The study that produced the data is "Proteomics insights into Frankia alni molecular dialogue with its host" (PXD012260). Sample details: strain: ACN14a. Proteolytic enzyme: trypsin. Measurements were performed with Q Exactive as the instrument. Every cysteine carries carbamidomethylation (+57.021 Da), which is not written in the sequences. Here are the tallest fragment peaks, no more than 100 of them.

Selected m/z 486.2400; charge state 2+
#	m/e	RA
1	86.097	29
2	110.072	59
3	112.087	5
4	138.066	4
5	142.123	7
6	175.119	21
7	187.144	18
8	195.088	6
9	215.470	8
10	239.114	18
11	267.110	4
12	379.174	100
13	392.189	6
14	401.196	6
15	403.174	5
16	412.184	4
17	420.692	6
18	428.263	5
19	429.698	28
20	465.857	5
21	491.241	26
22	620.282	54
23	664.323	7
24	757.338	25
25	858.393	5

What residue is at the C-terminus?
Arginine, symbol R.

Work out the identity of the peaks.
mz,ion
175.119,y1 +R
491.241,y4 +NAM
620.282,y5 +E
757.338,y6 +H
379.174,y6^2+
858.393,y7 +T
429.698,y7^2+
420.692,y7-18^2+
187.144,a2
239.114,internal-TH
267.110,internal-HE
86.097,imm(L/I)
110.072,imm(H)
112.087,imm(R-17)

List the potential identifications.
ITHENAMR [0.99]

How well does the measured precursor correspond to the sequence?
Error 0.0 ppm vs. calculated m/z 486.2400.

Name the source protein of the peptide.
Amidohydrolase-related domain-containing protein (FRAAL3478, Q0RK38), residues 363 to 370.